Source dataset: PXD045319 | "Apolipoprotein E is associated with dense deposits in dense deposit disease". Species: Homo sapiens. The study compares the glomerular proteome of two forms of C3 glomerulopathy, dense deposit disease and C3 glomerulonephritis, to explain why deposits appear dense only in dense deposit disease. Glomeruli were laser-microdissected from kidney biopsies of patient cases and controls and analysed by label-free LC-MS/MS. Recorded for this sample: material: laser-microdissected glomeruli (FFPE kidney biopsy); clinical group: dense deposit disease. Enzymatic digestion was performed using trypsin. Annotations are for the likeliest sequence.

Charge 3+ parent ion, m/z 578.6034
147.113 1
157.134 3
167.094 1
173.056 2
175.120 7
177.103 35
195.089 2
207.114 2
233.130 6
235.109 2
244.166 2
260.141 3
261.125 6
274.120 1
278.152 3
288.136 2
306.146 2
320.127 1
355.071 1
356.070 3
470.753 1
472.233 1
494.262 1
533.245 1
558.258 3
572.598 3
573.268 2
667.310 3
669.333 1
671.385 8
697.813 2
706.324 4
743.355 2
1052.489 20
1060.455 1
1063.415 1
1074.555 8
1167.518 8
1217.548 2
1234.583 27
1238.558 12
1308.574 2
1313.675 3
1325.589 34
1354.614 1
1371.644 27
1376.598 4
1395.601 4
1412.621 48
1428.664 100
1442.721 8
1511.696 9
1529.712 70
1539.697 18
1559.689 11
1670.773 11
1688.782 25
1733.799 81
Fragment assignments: y1 +R = 175.120 | y7 = 671.385 | y9²⁺ +C(+57.02)R = 494.262 | y10 +S = 1074.555 | y11 +C(+57.02) = 1234.583 | y12 +H = 1371.644 | y13 +G = 1428.664 | y14 +T = 1529.712 | b2 +(+57.02)-FT = 306.146 | b8 = 1063.415 | b14 = 1559.689 | y11-NH3 = 1217.548 | y12-NH3 = 1354.614 | y13-NH3²⁺ = 706.324 | y14-H2O = 1511.696 | b2-H2O = 288.136 | a1 = 177.103 | a2 = 278.152 | parent-H2O³⁺ = 572.598 | parent = 1733.799 | int GH-CO = 167.094 | int GH = 195.089
Assignment: (+57.02)-FTGHC(+57.02)SC(+57.02)RPGVSGVR
Assignment confidence: 75%
Runners-up: FTGH(+57.02)C(+57.02)SC(+57.02)RPGVSGVR, probability 5%
Positional isomers that this scan does not fully resolve.